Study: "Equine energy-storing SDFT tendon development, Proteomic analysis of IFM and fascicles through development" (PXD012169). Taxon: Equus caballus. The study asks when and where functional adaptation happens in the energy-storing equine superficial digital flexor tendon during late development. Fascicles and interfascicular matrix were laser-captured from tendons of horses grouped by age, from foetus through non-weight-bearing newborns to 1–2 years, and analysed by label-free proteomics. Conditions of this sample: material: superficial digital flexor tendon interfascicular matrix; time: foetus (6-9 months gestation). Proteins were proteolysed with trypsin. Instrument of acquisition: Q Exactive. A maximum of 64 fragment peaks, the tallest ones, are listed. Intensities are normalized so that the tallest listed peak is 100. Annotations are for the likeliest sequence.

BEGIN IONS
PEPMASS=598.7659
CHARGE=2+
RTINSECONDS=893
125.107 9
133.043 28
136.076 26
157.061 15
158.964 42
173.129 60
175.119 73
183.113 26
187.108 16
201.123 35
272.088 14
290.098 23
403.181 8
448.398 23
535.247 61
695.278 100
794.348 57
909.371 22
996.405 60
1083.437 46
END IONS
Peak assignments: 175.119 y1, 535.247 y5, 695.278 y6, 794.348 y7, 909.371 y8, 996.405 y9, 1083.437 y10, 201.123 b2, 403.181 b4, 183.113 b2-H2O, 173.129 a2, 272.088 int(SSD-H2O), 290.098 int(SSD), 133.043 imm(C(cam))
Candidate: LSSDVC[Carbamidomethyl]STGDR 99%
Modifications: carbamidomethylation on C6; Molecular formula: C45H77N15O21S; Precursor error: +2.8 ppm; Cleavages seen: 7 of 10; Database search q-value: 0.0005; Protein's organism: Equus caballus; Observed mass: 1195.517 Da; Order not fixed by the main ion series: S7-D10